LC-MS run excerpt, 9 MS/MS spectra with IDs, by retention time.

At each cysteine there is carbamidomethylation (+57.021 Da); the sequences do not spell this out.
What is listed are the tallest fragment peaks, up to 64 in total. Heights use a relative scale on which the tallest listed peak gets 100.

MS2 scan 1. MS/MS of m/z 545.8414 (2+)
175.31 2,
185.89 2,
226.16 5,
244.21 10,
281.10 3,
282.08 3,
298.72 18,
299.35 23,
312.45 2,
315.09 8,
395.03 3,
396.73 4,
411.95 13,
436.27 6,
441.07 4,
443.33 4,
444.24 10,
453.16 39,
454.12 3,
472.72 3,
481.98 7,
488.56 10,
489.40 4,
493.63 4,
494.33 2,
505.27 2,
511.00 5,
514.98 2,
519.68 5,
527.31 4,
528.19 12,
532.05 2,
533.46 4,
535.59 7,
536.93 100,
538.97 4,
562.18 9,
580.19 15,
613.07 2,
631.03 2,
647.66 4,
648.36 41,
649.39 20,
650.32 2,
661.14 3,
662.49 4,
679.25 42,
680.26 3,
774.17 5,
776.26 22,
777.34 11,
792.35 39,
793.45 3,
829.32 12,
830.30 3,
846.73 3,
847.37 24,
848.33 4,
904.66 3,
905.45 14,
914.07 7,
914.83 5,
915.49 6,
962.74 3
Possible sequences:
#1 NALIVHKAPK (confident)
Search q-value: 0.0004 | Observed mass: 1089.668 Da
Fragment assignments: 536.93 (precursor-H2O²⁺), 679.25 (y6), 648.36 (b6), 453.16 (y8²⁺), 792.35 (y7), 847.37 (b8), 776.26 (b7), 649.39 (b6 M+1), 580.19 (y5), 905.45 (y8), 411.95 (b4), 829.32 (b8-H2O), 777.34 (b7 M+1), 244.21 (y2), 488.56 (y9²⁺), 562.18 (y5-H2O), 315.09 (y3), 443.33 (y4), 848.33 (b8 M+1), 793.45 (y7 M+1), 680.26 (y6 M+1), 281.10 (b3-H2O), 395.03 (b4-NH3), 185.89 (b2)

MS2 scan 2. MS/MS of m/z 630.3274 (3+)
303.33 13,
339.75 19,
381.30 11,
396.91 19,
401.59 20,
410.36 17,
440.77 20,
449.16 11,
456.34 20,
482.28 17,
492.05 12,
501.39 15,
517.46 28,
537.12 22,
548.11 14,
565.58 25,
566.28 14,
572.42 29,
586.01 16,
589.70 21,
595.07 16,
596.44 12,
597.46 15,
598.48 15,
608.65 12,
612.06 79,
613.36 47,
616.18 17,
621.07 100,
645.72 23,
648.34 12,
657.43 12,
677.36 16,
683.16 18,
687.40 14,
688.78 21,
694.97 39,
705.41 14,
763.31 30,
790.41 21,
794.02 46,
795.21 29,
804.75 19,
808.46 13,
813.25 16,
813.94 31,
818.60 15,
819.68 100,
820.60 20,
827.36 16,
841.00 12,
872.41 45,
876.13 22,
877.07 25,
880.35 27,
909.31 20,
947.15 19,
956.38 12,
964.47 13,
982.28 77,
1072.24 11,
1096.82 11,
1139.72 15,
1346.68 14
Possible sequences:
#1 HLENSNVLYTHTSFVK (confident)
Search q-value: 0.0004 | Observed mass: 1887.960 Da
Fragment assignments: 819.68 (y14²⁺), 982.28 (y8), 794.02 (b7), 872.41 (b15²⁺), 694.97 (b6), 795.21 (b7 M+1), 645.72 (b11-H2O²⁺ or y11-H2O²⁺), 876.13 (y15²⁺), 813.25 (b14-H2O²⁺), 586.01 (b10²⁺), 597.46 (y10²⁺), 548.11 (y9²⁺), 705.41 (b12²⁺), 492.05 (y8²⁺)

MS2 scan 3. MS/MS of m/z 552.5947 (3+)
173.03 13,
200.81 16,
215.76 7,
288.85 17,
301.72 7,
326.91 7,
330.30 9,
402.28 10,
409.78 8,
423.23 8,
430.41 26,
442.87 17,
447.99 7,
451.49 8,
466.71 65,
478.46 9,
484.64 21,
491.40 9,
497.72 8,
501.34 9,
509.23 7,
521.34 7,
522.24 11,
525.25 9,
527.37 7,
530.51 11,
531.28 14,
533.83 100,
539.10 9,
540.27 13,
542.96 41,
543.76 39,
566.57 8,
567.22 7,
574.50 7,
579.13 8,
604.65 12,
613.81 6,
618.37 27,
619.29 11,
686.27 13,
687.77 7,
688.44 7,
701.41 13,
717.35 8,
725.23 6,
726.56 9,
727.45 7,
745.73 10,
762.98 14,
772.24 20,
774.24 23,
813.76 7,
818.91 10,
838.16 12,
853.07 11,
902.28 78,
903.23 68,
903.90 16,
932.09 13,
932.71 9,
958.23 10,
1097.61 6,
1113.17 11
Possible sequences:
#1 IKSDMIDEFM[Oxidation]PKGE (confident)
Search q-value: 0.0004 | Observed mass: 1654.762 Da
Fragment assignments: 466.71 (b8²⁺), 430.41 (y4), 484.64 (y8²⁺ or b12³⁺), 772.24 (y13²⁺), 531.28 (b9-H2O²⁺), 762.98 (y13-H2O²⁺), 540.27 (b9²⁺), 402.28 (b7²⁺), 726.56 (b12²⁺), 717.35 (b12-H2O²⁺), 215.76 (y4²⁺), 688.44 (b6), 613.81 (b10²⁺)

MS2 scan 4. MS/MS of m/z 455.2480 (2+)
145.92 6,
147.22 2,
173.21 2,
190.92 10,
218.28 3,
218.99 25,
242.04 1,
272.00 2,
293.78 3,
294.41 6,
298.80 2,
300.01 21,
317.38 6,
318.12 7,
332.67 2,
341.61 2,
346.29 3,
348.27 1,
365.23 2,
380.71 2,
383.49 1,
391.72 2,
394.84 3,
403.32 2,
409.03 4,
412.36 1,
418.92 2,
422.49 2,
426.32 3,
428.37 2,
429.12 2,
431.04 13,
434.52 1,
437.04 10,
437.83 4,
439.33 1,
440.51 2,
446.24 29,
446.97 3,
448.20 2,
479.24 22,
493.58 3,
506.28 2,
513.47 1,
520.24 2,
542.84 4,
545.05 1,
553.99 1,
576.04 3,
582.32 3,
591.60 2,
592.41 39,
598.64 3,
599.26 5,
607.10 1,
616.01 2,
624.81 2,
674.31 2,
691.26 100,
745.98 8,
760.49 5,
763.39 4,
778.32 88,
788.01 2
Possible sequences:
#1 MSVLNAFK (confident)
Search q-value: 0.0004 | Observed mass: 908.481 Da
Fragment assignments: 691.26 (y6), 778.32 (y7), 592.41 (y5), 446.24 (precursor-H2O²⁺), 218.99 (b2), 479.24 (y4), 300.01 (b3-H2O), 431.04 (b4), 190.92 (a2), 318.12 (b3), 599.26 (b6-NH3), 760.49 (y7-H2O), 763.39 (b7), 147.22 (y1), 365.23 (y3)

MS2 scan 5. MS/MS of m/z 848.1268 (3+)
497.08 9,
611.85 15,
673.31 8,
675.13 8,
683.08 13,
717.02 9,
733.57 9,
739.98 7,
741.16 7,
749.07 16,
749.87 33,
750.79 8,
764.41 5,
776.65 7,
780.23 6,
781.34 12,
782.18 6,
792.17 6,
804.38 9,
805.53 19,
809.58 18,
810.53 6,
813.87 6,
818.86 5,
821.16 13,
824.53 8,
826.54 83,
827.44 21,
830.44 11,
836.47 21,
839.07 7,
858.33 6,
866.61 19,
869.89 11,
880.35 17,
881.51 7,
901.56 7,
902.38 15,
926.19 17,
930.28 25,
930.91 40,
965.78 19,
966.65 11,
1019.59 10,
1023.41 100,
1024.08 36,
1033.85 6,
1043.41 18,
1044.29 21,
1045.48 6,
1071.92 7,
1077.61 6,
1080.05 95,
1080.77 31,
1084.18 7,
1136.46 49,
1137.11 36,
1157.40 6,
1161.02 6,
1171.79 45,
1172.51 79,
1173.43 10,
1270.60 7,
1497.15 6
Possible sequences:
#1 AQALLDAGADAIVIDTAHGHSAGVIR (probable)
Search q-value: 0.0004 | Observed mass: 2541.359 Da
Fragment assignments: 1023.41 (y21²⁺), 1080.05 (y22²⁺), 1172.51 (y24²⁺), 1136.46 (y23²⁺), 930.91 (y19²⁺), 805.53 (b17²⁺), 866.61 (y17²⁺), 902.38 (b19²⁺ or y18²⁺), 683.08 (y21³⁺ or b7), 717.02 (y14²⁺), 824.53 (y25³⁺), 764.41 (y15-H2O²⁺)

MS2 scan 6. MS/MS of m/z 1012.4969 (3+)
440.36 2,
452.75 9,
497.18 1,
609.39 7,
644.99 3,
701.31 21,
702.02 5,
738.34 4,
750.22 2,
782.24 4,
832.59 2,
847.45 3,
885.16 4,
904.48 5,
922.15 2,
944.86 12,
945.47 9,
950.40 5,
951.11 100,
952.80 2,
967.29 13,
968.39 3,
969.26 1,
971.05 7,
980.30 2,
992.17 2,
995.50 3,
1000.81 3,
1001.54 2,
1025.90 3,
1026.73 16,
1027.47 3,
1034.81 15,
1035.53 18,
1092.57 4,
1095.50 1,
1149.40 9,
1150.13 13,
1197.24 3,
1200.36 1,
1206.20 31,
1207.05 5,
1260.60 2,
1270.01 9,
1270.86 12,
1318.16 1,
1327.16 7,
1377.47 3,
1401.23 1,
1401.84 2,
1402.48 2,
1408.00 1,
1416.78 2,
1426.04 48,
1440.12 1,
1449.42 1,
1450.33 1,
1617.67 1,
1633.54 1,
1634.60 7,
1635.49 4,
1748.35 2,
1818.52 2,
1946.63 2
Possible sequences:
#1 GQPTLKLNDQGGYFDLAPTDLGENCRR (confident)
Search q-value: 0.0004 | Observed mass: 3034.469 Da
Fragment assignments: 951.11 (y25³⁺), 1426.04 (y25²⁺), 1206.20 (y21²⁺), 701.31 (y12²⁺), 1034.81 (y18²⁺), 967.29 (b9), 944.86 (y25-H2O³⁺), 1149.40 (y20²⁺), 1270.01 (y22²⁺), 452.75 (y7²⁺), 1634.60 (b15), 971.05 (y17²⁺), 950.40 (b9-NH3), 904.48 (y7), 1092.57 (y19²⁺), 738.34 (b7), 1635.49 (b15 M+1), 1377.47 (y24²⁺), 968.39 (b9 M+1), 1025.90 (y18-H2O²⁺), 644.99 (y11²⁺), 497.18 (b5)

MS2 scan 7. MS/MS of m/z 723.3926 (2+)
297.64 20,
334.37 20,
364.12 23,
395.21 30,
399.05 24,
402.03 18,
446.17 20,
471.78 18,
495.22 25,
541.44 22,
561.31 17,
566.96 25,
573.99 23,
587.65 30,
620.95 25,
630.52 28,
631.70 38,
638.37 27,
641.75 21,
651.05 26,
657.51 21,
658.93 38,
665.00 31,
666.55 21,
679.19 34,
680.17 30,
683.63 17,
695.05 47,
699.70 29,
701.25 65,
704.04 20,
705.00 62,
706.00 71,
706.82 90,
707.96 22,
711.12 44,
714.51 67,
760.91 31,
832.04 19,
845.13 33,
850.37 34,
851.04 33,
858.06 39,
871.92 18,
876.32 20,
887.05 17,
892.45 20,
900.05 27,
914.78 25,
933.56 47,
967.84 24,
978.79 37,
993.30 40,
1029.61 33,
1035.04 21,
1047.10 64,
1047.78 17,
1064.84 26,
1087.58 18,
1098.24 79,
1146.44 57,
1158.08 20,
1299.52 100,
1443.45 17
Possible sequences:
#1 GELVNTADMLAALK (confident)
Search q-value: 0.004 | Observed mass: 1444.771 Da
Fragment assignments: 1299.52 (b13), 714.51 (precursor-H2O²⁺), 1146.44 (y11), 933.56 (y9), 695.05 (y13²⁺), 630.52 (y12²⁺), 495.22 (b5-H2O), 399.05 (b4), 573.99 (y11²⁺), 402.03 (y4)

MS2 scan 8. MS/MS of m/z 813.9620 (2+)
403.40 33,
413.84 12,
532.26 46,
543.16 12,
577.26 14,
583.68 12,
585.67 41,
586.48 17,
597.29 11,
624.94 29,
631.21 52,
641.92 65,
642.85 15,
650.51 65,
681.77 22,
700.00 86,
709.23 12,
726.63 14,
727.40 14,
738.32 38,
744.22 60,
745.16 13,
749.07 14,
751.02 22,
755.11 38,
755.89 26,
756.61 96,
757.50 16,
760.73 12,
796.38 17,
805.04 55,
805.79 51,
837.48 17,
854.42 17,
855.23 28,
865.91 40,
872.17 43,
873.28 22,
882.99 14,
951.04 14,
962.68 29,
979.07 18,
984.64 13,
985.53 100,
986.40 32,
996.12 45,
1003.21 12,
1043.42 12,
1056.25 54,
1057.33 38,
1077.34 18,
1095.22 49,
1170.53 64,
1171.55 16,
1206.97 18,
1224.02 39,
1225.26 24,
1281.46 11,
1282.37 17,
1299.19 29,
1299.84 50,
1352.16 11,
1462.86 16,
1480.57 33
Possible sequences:
#1 DLVENAIQIVEKQK (confident)
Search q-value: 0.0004 | Observed mass: 1625.909 Da
Fragment assignments: 985.53 (y8), 756.61 (y13²⁺), 700.00 (y12²⁺), 641.92 (b6), 650.51 (y11²⁺), 1170.53 (y10), 744.22 (y6), 805.04 (precursor-H2O²⁺), 1056.25 (y9), 631.21 (y5), 1095.22 (b10), 532.26 (y4), 996.12 (b9), 872.17 (y7), 585.67 (y10²⁺), 1057.33 (y9 M+1), 755.11 (b7), 1480.57 (b13), 986.40 (y8 M+1), 624.94 (b6-NH3), 855.23 (y7-NH3 or a8), 873.28 (y7 M+1), 1077.34 (b10-H2O), 1171.55 (y10 M+1), 642.85 (b6 M+1), 745.16 (y6 M+1), 543.16 (a5), 1281.46 (y11-H2O)

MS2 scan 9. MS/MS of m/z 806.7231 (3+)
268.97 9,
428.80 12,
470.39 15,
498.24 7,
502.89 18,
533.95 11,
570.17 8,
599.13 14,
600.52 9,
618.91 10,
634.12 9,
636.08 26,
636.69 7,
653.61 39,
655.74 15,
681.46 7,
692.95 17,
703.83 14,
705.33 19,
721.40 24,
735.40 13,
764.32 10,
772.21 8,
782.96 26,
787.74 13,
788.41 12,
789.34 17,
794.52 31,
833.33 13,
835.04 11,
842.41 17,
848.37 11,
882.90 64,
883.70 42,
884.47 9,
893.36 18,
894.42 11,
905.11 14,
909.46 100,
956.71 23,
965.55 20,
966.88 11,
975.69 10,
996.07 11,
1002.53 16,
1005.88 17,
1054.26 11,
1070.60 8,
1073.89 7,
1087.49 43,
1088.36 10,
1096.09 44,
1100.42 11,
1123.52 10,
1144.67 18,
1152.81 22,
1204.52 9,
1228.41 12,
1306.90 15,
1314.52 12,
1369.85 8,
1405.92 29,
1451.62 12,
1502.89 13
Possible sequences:
#1 LLYLMADESAEAVQTFM[Oxidation]NDLK (probable)
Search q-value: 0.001 | Observed mass: 2417.147 Da
Fragment assignments: 882.90 (b16-H2O²⁺), 1096.09 (y19²⁺), 1087.49 (y19-H2O²⁺), 636.08 (y5), 782.96 (y6), 1152.81 (y20²⁺), 965.55 (b17²⁺), 705.33 (b6), 502.89 (b4), 1005.88 (y18-H2O²⁺), 703.83 (b13²⁺), 735.40 (y13²⁺), 618.91 (b11²⁺ or y5-NH3), 634.12 (b5)

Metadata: Species sampled: Trichococcus patagoniensis. Recorded for this sample: strain: DSM 18806T; material: cells; treatment: growth at 30 °C; extract: French press lysate, in-gel tryptic digest; fraction: gel slice b. The digesting enzyme was trypsin. Fragmentation: CID; instrument: LTQ Orbitrap. Fragment tolerance: 0.5 m/z.